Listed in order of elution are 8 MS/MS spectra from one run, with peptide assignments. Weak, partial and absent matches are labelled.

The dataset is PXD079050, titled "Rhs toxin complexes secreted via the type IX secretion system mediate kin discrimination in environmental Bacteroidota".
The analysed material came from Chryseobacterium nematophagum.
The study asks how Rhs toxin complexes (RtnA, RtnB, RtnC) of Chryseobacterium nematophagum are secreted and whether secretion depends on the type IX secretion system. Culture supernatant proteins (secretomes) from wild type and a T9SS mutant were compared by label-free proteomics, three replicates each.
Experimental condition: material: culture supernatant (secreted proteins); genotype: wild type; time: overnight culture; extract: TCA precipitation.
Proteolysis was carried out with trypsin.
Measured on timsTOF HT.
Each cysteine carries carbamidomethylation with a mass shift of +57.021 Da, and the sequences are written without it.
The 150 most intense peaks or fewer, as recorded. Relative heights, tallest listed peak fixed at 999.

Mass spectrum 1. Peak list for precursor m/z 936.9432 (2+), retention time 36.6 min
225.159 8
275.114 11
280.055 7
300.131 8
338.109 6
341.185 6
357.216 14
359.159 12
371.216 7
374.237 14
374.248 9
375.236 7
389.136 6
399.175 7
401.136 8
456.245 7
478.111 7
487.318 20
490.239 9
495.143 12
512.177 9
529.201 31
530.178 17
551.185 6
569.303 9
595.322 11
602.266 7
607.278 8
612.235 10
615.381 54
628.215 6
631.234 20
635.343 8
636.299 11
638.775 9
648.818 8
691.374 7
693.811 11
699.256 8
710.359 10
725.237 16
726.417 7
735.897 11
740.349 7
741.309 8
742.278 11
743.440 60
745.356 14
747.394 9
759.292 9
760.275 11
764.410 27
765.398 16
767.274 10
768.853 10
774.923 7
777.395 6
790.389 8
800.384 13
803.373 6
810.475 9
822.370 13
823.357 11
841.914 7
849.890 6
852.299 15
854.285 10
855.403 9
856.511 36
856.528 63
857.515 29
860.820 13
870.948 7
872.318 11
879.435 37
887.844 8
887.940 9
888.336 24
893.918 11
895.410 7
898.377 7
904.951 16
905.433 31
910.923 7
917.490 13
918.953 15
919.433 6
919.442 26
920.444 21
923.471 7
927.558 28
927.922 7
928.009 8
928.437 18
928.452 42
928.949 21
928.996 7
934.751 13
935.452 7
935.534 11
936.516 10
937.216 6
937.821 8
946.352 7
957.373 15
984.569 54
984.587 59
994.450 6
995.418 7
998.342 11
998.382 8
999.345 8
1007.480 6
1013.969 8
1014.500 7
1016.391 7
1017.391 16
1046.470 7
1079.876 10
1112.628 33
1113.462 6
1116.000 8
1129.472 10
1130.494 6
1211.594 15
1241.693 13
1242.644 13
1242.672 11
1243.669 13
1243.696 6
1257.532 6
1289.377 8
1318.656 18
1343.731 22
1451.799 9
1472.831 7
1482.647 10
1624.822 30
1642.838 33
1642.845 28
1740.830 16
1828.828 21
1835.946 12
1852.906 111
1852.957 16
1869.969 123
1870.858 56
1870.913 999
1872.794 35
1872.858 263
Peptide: N[Deamidated]DNGQTEQGALQQLNIK picked at isotope +1
Certainty: tentative
Also possible: N[Deamidated]DNGQTEQ[Deamidated]GALQQLNIK (speculative); NDNGQTEQ[Deamidated]GALQQLNIK picked at isotope +1 (speculative)
Observed mass: 1871.872 Da (M+1 peak)
Matched peaks, assuming the first: y(7) (856.528); y(6) (743.440); y(9) (984.587); y(5) (615.381); y(10) (1112.628); y(15)-NH3 (1624.822); y(8) (927.558); y(14)^2+ (764.410); b(8) (888.336); b(6) (631.234); y(4) (487.318); b(5) (530.178); b(10) M+1 (1017.391); y(3) (374.237); y(3)-NH3 (357.216); y(11) (1241.693); y(13)^2+ (735.897); b(7) (760.275); b(7)-H2O (742.278); b(11) (1129.472); b(5)-H2O (512.177); b(10)-H2O (998.382); y(6)-NH3 (726.417); b(10) (1016.391); b(12) (1257.532)

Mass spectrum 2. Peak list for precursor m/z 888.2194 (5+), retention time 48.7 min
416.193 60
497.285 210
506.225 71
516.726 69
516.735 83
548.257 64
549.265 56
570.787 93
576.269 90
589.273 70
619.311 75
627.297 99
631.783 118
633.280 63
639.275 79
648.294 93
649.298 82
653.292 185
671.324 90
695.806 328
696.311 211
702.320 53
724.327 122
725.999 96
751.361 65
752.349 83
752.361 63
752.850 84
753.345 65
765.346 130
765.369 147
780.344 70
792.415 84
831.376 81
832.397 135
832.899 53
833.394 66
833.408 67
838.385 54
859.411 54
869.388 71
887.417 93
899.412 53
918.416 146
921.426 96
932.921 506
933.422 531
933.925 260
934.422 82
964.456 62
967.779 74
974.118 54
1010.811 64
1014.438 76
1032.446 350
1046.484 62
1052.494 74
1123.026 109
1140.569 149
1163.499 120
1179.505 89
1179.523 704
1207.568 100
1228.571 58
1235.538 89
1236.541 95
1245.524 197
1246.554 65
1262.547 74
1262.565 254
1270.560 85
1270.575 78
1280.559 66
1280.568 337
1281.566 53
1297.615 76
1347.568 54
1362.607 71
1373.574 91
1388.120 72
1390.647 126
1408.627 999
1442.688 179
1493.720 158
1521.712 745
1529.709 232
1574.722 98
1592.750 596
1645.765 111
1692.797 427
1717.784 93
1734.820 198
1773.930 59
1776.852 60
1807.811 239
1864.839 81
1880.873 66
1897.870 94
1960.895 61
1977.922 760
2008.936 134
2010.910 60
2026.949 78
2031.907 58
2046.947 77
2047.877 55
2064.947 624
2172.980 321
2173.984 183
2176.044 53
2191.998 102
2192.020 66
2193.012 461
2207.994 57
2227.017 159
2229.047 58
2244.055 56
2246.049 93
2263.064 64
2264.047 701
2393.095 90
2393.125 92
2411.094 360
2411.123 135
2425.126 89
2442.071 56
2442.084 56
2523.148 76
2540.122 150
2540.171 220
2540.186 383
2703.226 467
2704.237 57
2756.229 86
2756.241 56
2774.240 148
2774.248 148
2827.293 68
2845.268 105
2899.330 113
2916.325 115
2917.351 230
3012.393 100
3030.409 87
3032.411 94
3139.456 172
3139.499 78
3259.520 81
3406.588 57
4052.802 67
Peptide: RPN[Deamidated]GYNQSNFTQIAAAYEFAQSIGDYSTNSPNHHGTPPQR
Certainty: good
Also possible: none close
Bond coverage: 26 of 39; Observed mass: 4436.061 Da
Matched peaks: b(12) (1408.627); y(18) (1977.922); b(13) (1521.712); b(10) (1179.523); y(21) (2264.047); y(19) (2064.947); b(14) (1592.750); y(17)^2+ M+1 (933.422); y(17)^2+ (932.921); y(24) (2703.226); y(20) (2193.012); y(15) (1692.797); b(9) (1032.446); b(11) (1280.568); b(12)-H2O^2+ (695.806); y(17)^2+ M+2 (933.925); y(16) (1807.811); y(14) (1529.709); y(27) M+1 (2917.351); y(23) (2540.171); b(12)-H2O^2+ M+1 (696.311); y(4) (497.285); b(16) (1734.820); y(13) (1442.688); y(29)-H2O (3139.456); b(20)-H2O (2227.017); a(13) (1493.720); y(10) (1140.569); y(25) (2774.248); y(14)^2+ (765.369); b(8) (918.416); y(22) (2411.123); b(15)^2+ (832.397); b(18)-H2O (2008.936); b(11)-H2O^2+ (631.783); y(27) (2916.325); y(27)-NH3 (2899.330); b(15)-H2O (1645.765); b(20)^2+ (1123.026); y(26) (2845.268); y(28)-NH3 (3012.393); b(14)-H2O (1574.722); b(17) (1897.870); b(16)-NH3 (1717.784); y(10)^2+ (570.787); y(21)-H2O (2246.049); y(12)^2+ (671.324); y(22)-H2O (2393.095); y(25)-H2O (2756.229); b(13)-NH3^2+ (752.850); y(7) (792.415); b(13)-H2O^2+ (752.349); y(17)^2+ M+3 (934.422); b(7) (831.376); y(17) (1864.839); y(23)^2+ (1270.575); b(18) (2026.949); y(19)-H2O (2046.947); b(9)-H2O (1014.438); y(23)-NH3 (2523.148); b(11)-H2O (1262.547); b(5) (589.273); b(9)^2+ (516.726); y(26)-H2O (2827.293); b(15)^2+ M+2 (833.408); b(15)^2+ M+2 (833.394); b(17)-NH3 (1880.873); y(18)-NH3 (1960.895); b(37)-NH3^2+ (2010.910); b(7)^2+ (416.193); y(24) M+1 (2704.237); b(22)-H2O (2442.084); b(16)-NH3^2+ (859.411); y(15)-NH3^2+ (838.385); b(11) M+1 (1281.566); b(15)^2+ M+1 (832.899)

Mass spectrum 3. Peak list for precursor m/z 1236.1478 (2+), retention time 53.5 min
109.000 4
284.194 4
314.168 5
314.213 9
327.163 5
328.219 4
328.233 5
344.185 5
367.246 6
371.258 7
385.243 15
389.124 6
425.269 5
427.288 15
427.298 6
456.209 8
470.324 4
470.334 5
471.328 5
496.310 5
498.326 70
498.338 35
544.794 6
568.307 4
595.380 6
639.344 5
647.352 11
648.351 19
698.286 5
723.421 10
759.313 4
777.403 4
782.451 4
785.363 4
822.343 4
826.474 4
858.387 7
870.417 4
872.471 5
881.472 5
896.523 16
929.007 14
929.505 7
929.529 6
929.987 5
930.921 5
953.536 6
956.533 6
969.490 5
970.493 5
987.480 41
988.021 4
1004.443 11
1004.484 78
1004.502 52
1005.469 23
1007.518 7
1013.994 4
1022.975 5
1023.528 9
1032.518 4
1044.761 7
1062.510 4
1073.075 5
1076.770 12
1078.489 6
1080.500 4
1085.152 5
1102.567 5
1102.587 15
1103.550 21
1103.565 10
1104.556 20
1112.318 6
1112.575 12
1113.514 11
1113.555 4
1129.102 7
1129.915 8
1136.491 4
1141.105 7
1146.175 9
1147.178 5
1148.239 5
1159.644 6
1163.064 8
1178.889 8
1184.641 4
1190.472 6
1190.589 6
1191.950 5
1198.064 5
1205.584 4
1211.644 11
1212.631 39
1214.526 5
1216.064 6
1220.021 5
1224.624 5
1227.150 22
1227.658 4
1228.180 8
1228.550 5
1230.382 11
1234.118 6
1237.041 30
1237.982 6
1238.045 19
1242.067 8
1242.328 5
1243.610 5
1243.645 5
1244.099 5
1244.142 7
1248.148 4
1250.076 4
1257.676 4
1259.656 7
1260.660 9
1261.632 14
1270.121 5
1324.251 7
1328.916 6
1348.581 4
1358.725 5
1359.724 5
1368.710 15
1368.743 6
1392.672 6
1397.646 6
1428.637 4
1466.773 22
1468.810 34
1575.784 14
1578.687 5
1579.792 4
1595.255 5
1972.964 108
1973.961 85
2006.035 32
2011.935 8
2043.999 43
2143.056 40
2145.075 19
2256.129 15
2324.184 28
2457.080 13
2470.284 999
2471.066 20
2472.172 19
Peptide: TLIVAPQTAGCVGVVPMQCLQ[Deamidated]VK picked at isotope +1
Certainty: good
Also possible: none close
Bond coverage: 12 of 22; Protein match: DUF4377 domain-containing protein (D1632_09285, A0A3M7LDV6); Observed mass: 2470.281 Da (M+1 peak)
Matched peaks: p (2470.284); y(18) (1972.964); y(18) M+1 (1973.961); y(8) (1004.484); b(5) (498.326); y(19) (2043.999); y(8)-NH3 (987.480); y(20) (2143.056); b(22) (2324.184); p-NH3^2+ (1227.150); b(15) (1466.773); y(9) (1103.550); y(9) M+1 (1104.556); y(5) (648.351); b(4) (427.288); y(21) (2256.129); y(14) (1575.784); b(11) (1112.575); b(12) (1211.644); y(11) M+1 (1260.660); y(11) (1259.656); b(6) (595.380); a(5) (470.334); internal PQT (327.163); y(12) M+1 (1359.724); y(12) (1358.725); b(3) (328.219); internal IVA (284.194); y(19)-NH3^2+ (1013.994); internal PMQCLQ[Deamidated] (759.313); p-NH3^2+ M+1 (1227.658)

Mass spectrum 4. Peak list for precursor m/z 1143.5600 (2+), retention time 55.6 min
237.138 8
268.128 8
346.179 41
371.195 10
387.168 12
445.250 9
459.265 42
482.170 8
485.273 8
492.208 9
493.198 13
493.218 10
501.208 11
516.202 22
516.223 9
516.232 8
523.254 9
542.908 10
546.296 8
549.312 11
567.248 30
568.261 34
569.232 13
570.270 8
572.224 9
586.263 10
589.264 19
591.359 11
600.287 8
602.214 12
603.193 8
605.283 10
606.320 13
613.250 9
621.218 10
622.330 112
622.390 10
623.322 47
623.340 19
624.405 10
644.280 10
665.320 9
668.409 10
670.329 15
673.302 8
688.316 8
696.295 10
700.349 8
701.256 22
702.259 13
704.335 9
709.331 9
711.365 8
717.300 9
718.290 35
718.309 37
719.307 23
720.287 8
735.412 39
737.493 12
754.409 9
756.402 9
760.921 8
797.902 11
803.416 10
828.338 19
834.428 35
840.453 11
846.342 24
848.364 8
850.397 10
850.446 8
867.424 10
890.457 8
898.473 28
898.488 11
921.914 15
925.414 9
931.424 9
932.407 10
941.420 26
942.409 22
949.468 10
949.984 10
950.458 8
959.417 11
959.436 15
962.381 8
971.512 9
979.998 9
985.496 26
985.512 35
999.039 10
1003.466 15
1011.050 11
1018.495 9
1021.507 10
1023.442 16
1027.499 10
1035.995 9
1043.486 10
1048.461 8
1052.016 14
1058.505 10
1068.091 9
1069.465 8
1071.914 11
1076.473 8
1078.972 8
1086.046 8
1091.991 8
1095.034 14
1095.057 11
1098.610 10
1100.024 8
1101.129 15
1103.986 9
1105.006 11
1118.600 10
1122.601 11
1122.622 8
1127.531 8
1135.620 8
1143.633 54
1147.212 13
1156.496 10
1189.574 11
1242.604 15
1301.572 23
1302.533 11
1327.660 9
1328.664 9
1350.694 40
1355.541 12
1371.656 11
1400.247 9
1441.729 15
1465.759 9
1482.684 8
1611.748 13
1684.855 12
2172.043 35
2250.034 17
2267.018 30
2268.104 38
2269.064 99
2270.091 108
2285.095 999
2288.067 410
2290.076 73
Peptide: NTN[Deamidated]GQAMQIDNLSYIYLGNR
Certainty: tentative
Also possible: NTNGQ[Deamidated]AMQIDNLSYIYLGNR (speculative)
Observed mass: 2285.105 Da
Matched peaks, assuming the first: y(5) (622.330); y(4) (459.265); y(3) (346.179); y(6) (735.412); b(7) (718.290); y(8) (985.512); y(19) (2172.043); y(7) (898.473); b(9)-H2O (941.420); b(8) (846.342); b(12) (1301.572); b(7)-NH3 (701.256); b(9)-NH3 (942.409); b(5) (516.202); b(8)-H2O (828.338); b(7)-NH3 M+1 (702.259); b(6)-H2O (569.232); b(9) (959.417); y(18)-NH3^2+ (1027.499); y(9) (1098.610); y(16)^2+ (949.984); a(9) (931.424); y(18)^2+ (1035.995); y(11) M+1 (1328.664); y(11) (1327.660)

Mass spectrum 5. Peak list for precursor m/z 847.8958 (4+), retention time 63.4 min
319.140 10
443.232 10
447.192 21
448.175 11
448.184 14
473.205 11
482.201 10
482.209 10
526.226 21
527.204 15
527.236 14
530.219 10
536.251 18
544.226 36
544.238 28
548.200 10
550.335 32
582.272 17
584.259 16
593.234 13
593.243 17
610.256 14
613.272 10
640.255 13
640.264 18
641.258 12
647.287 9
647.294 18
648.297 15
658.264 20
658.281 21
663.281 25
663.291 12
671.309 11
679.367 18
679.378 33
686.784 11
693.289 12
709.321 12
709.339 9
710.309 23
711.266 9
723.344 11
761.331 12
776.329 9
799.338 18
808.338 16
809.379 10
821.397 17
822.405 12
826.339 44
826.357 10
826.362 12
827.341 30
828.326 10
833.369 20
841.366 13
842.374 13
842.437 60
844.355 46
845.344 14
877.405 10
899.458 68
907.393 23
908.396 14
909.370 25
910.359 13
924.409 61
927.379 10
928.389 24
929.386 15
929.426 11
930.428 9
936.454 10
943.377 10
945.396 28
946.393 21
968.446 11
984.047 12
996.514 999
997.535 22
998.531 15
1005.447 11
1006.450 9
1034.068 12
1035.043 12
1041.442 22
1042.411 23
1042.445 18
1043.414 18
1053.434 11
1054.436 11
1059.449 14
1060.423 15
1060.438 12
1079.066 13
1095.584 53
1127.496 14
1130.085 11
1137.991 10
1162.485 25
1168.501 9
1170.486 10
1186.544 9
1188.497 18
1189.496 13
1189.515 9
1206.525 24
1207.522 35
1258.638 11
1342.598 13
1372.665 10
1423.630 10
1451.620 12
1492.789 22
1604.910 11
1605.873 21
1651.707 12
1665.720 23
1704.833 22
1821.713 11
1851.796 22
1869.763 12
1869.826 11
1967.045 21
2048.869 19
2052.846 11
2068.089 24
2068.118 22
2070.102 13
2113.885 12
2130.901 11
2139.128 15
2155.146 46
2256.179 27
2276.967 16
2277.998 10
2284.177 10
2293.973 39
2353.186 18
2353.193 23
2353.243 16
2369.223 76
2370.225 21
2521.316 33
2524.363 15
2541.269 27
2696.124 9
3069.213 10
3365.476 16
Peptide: ETQNANWTNFYSNIQGFNYVPGYEYVLR picked at isotope +1
Certainty: tentative
Also possible: ETQNANWTNFYSNIQ[Deamidated]GFNYVPGYEYVLR (speculative); ETQNANWTNFYSNIQGFN[Deamidated]YVPGYEYVLR (speculative); ETQNANWTNFYSN[Deamidated]IQGFNYVPGYEYVLR (speculative)
Protein match: DUF4377 domain-containing protein (D1632_09285, A0A3M7LDV6); Observed mass: 3387.554 Da (M+1 peak)
Matched peaks, assuming the first: y(8) (996.514); y(7) (899.458); y(6) (842.437); y(9) (1095.584); b(7) (844.355); b(7)-H2O (826.339); b(10) M+1 (1207.522); y(5) (679.378); y(4) (550.335); b(7)-H2O M+1 (827.341); b(8) (945.396); b(5) (544.238); b(8)-NH3 (928.389); b(10) (1206.525); b(14)-H2O (1665.720); b(9)-NH3 (1042.411); y(14) (1704.833); b(16)-NH3 (1851.796); b(9)-H2O (1041.442); b(6) (658.281); b(8) M+1 (946.393); b(5)-H2O (526.226); b(9)-H2O M+1 (1042.445); b(10)-H2O (1188.497); b(6)-H2O (640.264); b(9)-NH3 M+1 (1043.414); b(8)-NH3 M+1 (929.386); b(5)-NH3 (527.204); b(9) (1059.449); b(10)-H2O M+1 (1189.496); internal PGYEYV (709.321); y(10) (1258.638); b(4) (473.205); internal GFNY (482.201); y(11) (1372.665); b(8)-H2O (927.379); internal GFN (319.140)

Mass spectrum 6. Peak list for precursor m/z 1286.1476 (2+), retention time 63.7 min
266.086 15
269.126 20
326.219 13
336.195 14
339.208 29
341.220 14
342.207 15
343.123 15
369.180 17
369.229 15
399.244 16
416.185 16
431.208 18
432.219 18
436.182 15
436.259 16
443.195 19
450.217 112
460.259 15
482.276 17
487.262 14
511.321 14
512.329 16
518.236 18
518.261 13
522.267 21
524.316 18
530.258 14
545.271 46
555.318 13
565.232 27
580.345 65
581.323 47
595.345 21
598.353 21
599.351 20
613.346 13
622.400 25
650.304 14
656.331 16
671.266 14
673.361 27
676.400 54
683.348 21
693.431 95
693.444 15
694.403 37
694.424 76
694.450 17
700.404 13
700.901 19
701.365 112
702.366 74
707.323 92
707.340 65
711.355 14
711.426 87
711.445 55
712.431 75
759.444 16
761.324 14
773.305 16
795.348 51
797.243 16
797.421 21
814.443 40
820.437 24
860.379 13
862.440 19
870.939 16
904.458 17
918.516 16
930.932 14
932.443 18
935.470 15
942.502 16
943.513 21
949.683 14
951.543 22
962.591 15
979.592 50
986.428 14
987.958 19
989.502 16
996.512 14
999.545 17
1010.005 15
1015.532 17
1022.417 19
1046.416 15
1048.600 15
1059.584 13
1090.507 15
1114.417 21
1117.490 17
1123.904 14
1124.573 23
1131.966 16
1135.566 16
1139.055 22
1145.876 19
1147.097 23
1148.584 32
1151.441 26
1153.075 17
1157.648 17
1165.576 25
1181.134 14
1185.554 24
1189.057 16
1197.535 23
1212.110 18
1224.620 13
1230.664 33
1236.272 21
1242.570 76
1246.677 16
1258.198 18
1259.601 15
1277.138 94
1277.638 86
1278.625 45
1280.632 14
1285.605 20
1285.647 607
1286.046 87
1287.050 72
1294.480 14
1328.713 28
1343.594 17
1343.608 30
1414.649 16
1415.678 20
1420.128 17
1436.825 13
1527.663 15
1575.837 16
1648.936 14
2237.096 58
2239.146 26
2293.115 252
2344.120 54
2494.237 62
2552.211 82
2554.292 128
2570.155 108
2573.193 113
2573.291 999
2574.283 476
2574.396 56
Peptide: YLGPNGVLQTLATGSYDIWAN[Deamidated]TSK picked at isotope +1
Certainty: good
Also possible: none close
Bond coverage: 11 of 23; Observed mass: 2570.281 Da (M+1 peak)
Matched peaks: p^2+ (1285.647); y(4) (450.217); b(7) (701.365); p-NH3^2+ (1277.138); p-NH3^2+ M+1 (1277.638); y(11) (1242.570); b(7) M+1 (702.366); y(6) (707.340); y(21) (2237.096); b(5) (545.271); b(8) (814.443); y(12) (1343.608); b(13) (1328.713); a(7) (673.361); y(10) (1185.554); y(22)-NH3^2+ (1139.055); b(8)-NH3 (797.421); b(9) M+1 (943.513); b(7)-H2O (683.348); b(9) (942.502); y(13) (1414.649); y(17)^2+ (935.470)

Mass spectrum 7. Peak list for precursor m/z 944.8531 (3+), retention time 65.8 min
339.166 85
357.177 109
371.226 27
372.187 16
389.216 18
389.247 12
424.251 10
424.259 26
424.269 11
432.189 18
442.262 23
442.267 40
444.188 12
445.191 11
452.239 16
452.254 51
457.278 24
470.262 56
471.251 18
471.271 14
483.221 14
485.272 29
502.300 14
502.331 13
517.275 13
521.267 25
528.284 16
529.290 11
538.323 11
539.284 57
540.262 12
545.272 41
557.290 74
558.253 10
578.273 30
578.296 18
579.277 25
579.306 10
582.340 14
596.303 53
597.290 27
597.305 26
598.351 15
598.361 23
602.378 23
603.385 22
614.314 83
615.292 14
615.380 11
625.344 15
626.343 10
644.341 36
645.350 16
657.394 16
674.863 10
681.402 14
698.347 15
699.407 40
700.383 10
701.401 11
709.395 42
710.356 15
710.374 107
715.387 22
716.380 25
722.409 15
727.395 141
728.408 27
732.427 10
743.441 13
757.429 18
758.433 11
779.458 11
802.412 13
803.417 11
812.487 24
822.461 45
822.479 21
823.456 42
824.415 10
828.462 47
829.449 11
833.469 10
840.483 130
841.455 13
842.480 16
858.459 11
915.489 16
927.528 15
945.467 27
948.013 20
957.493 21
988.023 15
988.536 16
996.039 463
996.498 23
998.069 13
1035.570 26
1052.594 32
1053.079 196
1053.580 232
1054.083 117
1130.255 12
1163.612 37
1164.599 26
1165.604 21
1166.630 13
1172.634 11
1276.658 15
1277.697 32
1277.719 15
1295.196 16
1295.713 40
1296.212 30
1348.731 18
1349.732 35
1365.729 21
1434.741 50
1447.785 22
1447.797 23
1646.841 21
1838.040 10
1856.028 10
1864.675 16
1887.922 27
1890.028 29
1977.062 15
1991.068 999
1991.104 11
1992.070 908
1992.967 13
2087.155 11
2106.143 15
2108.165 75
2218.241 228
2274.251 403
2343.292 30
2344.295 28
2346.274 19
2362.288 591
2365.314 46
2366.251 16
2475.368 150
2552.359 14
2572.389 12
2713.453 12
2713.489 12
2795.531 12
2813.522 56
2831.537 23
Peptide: EINLSGIIPGNYIVAIETTTQ[Deamidated]TINKK picked at isotope +1
Certainty: good
Also possible: none close
Bond coverage: 17 of 25; Protein match: T9SS C-terminal target domain-containing protein (D1632_17690, A0A3M7L7F5); Observed mass: 2831.537 Da (M+1 peak)
Matched peaks: y(22) (2362.288); y(19)^2+ M+1 (1053.580); y(20) (2218.241); y(19)^2+ (1053.079); y(23) (2475.368); b(7) (727.395); b(8) (840.483); y(19)^2+ M+2 (1054.083); b(3) (357.177); b(7)-NH3 (710.374); b(3)-H2O (339.166); b(6) (614.314); b(5) (557.290); b(5)-H2O (539.284); b(4) (470.262); b(6)-H2O (596.303); b(4)-H2O (452.254); b(7)-H2O (709.395); internal PGNYI (545.272); a(7) (699.407); a(4) (442.267); internal PGNYIV (644.341); y(12) M+1 (1349.732); y(11) (1277.697); b(6)-NH3 (597.290); internal LSGI (371.226); b(6)-H2O M+1 (597.305); y(9) (1035.570); y(10) (1164.599); a(8) (812.487); internal TINK (457.278); p (2831.537); y(13) (1447.797); b(8)-H2O (822.479); y(10) M+1 (1165.604); y(17)^2+ (948.013); y(12) (1348.731); internal PGNY (432.189); internal PGNYIV M+1 (645.350); y(24)^2+ (1295.196); internal NLSG (372.187); y(18)-NH3^2+ (988.023); y(4) (502.331); y(3) (389.247); b(5)-NH3 (540.262); y(24)-NH3 (2572.389); y(19)-H2O (2087.155); y(22)-H2O^2+ (1172.634); y(12)^2+ (674.863); y(6) (732.427); y(7) (833.469)

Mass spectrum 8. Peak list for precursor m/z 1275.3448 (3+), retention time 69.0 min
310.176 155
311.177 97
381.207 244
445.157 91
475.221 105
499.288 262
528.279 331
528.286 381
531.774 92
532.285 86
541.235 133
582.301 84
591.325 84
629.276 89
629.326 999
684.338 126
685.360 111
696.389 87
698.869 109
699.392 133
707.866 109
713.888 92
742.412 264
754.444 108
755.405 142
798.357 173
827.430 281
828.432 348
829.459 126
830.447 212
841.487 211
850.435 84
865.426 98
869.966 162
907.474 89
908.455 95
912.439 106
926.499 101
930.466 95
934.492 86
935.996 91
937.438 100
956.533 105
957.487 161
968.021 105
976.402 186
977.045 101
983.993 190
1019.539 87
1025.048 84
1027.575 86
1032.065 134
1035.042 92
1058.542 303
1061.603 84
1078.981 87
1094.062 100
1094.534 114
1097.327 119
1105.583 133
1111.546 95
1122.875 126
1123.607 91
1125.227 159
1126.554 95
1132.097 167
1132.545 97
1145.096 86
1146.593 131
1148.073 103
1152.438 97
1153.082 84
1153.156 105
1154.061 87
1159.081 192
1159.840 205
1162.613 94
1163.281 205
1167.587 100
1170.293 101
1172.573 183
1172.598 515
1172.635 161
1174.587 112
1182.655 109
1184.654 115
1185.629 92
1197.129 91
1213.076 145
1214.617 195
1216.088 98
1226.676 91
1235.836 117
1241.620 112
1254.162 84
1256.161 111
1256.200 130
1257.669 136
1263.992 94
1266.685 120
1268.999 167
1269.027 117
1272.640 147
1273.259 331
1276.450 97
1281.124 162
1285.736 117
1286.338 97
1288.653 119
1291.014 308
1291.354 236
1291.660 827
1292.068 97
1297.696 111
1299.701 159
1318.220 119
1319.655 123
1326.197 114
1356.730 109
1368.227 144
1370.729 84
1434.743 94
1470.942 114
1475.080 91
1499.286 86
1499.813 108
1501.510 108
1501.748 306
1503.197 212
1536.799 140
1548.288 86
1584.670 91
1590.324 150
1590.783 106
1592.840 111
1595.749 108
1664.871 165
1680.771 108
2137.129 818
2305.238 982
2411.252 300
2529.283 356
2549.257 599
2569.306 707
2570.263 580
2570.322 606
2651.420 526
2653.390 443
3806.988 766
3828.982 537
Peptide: TIGNITLQQNVIVLNDQ[Deamidated]SIASVSQ[Deamidated]ITNQSLTFAYK
Certainty: tentative
Also possible: TIGNITLQQNVIVLN[Deamidated]DQSIASVSQ[Deamidated]ITNQSLTFAYK (speculative)
Observed mass: 3823.013 Da
Matched peaks, assuming the first: y(5) (629.326); b(22)-H2O (2305.238); b(20) (2137.129); y(10) (1172.598); y(23) (2529.283); y(4) (528.279); y(13) (1501.748); y(6) (742.412); b(5) (499.288); y(3) (381.207); b(8) (841.487); y(21)^2+ (1159.081); y(8) (957.487); y(2) (310.176); y(7) (829.459); y(12)-H2O^2+ (698.869); y(12)^2+ (707.866); b(11) (1182.655); b(7)-NH3 (696.389)